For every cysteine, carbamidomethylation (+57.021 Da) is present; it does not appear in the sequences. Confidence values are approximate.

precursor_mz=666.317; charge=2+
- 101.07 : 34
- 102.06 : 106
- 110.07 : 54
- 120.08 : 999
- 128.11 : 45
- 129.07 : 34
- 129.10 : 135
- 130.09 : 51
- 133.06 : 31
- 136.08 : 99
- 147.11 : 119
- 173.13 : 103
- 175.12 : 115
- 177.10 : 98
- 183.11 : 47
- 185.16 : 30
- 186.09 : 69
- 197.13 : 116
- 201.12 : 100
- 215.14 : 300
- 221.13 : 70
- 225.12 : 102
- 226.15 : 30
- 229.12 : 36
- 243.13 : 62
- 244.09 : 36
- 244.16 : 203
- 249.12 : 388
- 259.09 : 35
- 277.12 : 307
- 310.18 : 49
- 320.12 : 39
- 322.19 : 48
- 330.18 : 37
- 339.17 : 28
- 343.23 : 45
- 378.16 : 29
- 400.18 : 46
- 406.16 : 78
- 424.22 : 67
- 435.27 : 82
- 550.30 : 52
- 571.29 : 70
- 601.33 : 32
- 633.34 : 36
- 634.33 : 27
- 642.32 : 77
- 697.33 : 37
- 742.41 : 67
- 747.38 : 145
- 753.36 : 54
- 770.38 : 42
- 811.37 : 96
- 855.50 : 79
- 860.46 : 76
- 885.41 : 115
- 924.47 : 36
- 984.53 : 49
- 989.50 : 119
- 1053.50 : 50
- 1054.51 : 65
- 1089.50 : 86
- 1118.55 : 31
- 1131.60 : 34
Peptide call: ELGFDQAFNYK
Confidence: 0.99
Chemical formula: C62H86N14O19
Calculated monoisotopic mass: 1330.6194 Da
Matched intensity: 44%
Bond coverage: 8 of 10
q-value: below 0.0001
Measured neutral mass: 1330.619 Da
Assigned peaks: 101.07 immonium Q; 102.06 a1; 120.08 immonium F; 129.10 y1-18; 130.09 y1-17; 136.08 immonium Y; 147.11 y1; 215.14 a2; 225.12 b2-18; 243.13 b2; 244.09 int. DQ; 310.18 y2; 320.12 int. GFD; 424.22 y3; 571.29 y4; 642.32 y5; 753.36 y6-17; 770.38 y6; 885.41 y7; 1089.50 y9
Looks chimeric with: VTFELNADVVPK (2+, m/z 666.36): 201.12 b2; 244.16 y2; 343.23 y3; 742.41 y7; 855.50 y8; 984.53 y9; 1131.60 y10

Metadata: Derived from Danio rerio. TCA precipitation, PreOmics iST tryptic digestion, C18 nanoLC (180 min gradient), Q Exactive Plus DDA top10 positive mode, label-free spectral counts. Sample conditions: material: whole brain homogenate. Proteolytic enzyme: trypsin.